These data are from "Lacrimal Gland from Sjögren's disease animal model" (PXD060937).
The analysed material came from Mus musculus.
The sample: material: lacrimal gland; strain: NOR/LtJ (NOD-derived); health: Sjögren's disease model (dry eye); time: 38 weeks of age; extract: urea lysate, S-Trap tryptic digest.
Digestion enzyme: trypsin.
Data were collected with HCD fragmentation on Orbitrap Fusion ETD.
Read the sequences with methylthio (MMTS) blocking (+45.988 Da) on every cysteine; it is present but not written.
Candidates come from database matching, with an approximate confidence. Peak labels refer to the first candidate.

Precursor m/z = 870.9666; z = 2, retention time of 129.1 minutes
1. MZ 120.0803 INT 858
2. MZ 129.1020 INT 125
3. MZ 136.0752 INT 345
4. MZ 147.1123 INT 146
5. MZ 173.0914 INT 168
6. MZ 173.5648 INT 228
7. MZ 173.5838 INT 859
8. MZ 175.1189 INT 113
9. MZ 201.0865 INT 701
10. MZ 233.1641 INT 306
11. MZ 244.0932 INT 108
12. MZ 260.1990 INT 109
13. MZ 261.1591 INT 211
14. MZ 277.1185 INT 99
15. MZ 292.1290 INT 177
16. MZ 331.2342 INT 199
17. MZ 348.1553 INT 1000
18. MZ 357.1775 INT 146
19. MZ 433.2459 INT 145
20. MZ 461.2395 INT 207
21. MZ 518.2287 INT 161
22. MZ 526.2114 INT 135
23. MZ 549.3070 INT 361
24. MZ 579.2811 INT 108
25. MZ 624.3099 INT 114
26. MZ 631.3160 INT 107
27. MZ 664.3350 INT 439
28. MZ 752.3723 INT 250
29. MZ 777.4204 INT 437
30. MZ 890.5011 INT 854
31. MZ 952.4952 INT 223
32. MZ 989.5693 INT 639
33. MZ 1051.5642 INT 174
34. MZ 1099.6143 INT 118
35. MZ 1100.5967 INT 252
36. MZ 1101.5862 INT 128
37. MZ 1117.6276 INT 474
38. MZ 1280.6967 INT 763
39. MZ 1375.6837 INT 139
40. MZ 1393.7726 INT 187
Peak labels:
147.1123,y1 +K
260.1990,y2 +L
331.2342,y3 +A
549.3070,y5 +SM
664.3350,y6 +D
777.4204,y7 +I
890.5011,y8 +L
989.5693,y9 +V
1117.6276,y10 +Q
1280.6967,y11 +Y
1393.7726,y12 +L
201.0865,b2 +AE
348.1553,b3 +F
461.2395,b4 +L
624.3099,b5 +Y
752.3723,b6 +Q
129.1020,y1-H2O
1099.6143,y10-H2O
1100.5967,y10-NH3
173.0914,a2
433.2459,a4
233.1641,FL-CO internal
261.1591,FL internal
277.1185,EF internal
292.1290,YQ internal
120.0803,imm(F)
136.0752,imm(Y)
Top candidate: AEFLYQVLIDSMALK
Confidence: very strong, 99%
Bond coverage: 12 of 14; Protein match: Signal recognition particle receptor subunit beta (Srprb, P47758); Protein's organism: Mus musculus; Measured neutral mass: 1739.919 Da; Peptide ends: one end was not made by the enzyme